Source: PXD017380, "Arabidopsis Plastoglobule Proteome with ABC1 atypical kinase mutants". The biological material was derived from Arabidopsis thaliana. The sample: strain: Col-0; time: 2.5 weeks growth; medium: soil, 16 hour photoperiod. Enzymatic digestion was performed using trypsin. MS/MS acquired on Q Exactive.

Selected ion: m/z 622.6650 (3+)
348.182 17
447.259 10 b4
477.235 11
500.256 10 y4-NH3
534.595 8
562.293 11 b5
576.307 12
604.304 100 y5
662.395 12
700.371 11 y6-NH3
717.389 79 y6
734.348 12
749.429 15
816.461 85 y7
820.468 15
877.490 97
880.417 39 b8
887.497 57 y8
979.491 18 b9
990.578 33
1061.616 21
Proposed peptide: IAYVDFGNVAVLSQQNK [good]
Elemental formula: C84H132N22O26
Intensity explained: 62%
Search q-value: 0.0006
Order not shown by the fragments: I1-V4, F6-N8, S13-K17